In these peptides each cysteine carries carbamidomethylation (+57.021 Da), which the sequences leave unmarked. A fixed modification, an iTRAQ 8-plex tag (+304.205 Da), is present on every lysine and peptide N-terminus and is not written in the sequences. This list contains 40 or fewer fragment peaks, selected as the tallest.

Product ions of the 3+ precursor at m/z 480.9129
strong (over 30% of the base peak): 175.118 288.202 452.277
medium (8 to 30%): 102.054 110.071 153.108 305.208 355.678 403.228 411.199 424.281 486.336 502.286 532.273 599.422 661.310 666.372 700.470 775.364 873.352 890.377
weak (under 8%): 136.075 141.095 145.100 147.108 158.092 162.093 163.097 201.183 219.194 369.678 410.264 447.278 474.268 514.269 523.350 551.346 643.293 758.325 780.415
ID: FVDNEEDLR, 99%
Modified residues: only the fixed ones
Chemical formula: C55[13C]7H97N16[15N]O22
Calculated mass: 1439.7199 Da
Intensity explained: 62%
Backbone bonds with an ion: 8 of 8
Precursor neutral mass: 1439.717 Da
Order not fixed by the main ion series: none
Peak assignments:
m/z 102.054: imm(E)
m/z 158.092: y1-NH3
m/z 175.118: y1
m/z 288.202: y2
m/z 305.208: intact tag
m/z 403.228: y3
m/z 424.281: a1
m/z 452.277: b1
m/z 523.350: a2
m/z 532.273: y4
m/z 551.346: b2
m/z 661.310: y5
m/z 666.372: b3
m/z 758.325: y6-NH3
m/z 780.415: b4
m/z 873.352: y7-NH3
m/z 890.377: y7

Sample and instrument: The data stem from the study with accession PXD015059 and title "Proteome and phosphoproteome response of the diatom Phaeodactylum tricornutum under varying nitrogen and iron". The analysed material came from Phaeodactylum tricornutum. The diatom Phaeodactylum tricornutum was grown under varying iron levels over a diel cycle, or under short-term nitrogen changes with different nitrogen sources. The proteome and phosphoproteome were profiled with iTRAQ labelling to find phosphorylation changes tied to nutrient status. Recorded for this sample: material: cells; fraction: fraction 2. For these measurements the instrument was LTQ Orbitrap Velos.